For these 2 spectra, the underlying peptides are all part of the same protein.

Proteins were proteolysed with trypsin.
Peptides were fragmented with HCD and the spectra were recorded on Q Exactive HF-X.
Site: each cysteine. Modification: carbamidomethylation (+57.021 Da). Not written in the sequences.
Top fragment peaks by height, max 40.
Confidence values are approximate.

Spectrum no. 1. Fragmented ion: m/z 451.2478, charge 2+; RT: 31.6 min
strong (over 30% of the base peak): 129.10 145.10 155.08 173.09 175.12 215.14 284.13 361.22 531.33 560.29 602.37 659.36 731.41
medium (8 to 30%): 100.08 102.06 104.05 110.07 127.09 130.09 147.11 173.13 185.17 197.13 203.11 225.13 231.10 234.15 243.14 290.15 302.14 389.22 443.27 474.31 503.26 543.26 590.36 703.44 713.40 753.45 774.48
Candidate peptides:
1. ELVGNVDR	very high
Fragment assignments:
102.06 → a1
175.12 → y1
215.14 → a2
225.13 → b2-H2O
243.14 → b2
290.15 → y2
389.22 → y3
503.26 → y4
543.26 → y5-NH3
560.29 → y5
659.36 → y6

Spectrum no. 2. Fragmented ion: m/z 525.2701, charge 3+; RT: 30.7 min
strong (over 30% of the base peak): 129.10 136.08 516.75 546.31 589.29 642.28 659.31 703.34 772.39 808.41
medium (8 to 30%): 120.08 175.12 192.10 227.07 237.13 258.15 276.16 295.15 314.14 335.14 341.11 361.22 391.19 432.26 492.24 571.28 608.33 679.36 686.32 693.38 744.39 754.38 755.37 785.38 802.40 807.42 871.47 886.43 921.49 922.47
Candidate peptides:
1. KTEEGNLVNPTDEK	very high
Fragment assignments:
129.10 → y1-H2O
258.15 → y2-H2O
276.16 → y2
295.15 → y5^2
314.14 → PTD internal
391.19 → y3
492.24 → y4
571.28 → y5-H2O
589.29 → y5
642.28 → b6-NH3
659.31 → b6
703.34 → y6
744.39 → a7
754.38 → b7-H2O
755.37 → b7-NH3
772.39 → b7
785.38 → y7-NH3
802.40 → y7
871.47 → b8

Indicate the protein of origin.
Peptide chain release factor 3 (prfC, A0A1D2K1X5, Brochothrix thermosphacta).

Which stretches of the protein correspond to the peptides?
ELVGNVDR (177-184), KTEEGNLVNPTDEK (281-294).

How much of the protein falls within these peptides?
Coverage = 22/524 residues = 4%.